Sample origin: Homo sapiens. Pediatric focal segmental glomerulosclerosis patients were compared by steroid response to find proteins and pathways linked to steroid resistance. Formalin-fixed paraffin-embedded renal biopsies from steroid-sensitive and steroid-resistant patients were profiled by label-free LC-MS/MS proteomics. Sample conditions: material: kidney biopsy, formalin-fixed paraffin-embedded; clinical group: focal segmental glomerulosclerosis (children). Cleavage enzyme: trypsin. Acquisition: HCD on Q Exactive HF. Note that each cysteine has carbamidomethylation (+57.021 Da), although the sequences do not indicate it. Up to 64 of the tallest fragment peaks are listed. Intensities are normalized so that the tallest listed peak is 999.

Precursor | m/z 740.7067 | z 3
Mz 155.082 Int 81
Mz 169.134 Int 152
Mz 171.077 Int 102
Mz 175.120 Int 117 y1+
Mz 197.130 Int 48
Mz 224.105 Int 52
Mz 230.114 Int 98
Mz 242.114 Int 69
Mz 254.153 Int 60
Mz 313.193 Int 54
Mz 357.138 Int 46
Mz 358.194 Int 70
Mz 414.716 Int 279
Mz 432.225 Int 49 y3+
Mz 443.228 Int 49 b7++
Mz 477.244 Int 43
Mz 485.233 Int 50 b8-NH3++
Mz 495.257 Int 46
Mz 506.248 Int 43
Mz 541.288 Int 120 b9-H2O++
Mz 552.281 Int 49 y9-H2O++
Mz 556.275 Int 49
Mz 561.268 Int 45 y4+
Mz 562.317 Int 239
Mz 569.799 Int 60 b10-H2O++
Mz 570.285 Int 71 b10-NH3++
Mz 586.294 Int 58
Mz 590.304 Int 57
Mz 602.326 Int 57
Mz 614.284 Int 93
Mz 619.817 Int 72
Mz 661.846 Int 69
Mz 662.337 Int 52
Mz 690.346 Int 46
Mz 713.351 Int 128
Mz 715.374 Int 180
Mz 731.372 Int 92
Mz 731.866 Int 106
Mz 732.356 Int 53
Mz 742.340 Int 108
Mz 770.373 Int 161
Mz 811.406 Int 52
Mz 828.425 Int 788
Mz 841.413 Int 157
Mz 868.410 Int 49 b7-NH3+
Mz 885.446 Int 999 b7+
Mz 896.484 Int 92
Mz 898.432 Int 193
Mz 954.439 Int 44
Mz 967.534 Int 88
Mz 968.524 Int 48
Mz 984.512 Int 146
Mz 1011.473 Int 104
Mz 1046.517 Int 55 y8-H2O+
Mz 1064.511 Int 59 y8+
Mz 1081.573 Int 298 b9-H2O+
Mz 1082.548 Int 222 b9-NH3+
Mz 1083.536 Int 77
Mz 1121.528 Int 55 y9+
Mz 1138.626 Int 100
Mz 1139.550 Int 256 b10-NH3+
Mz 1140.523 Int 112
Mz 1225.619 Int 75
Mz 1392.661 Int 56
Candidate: HNSVRQYTLGEFAREQER (fairly confident, 90%)
PTMs: none; Theoretical neutral mass: 2219.0832 Da; Precursor mass error: +6.8 ppm; Neutral mass: 2219.098 Da; Order not fixed by the main ion series: H1-Y7, T8-L9, E11-R14, Q16-E17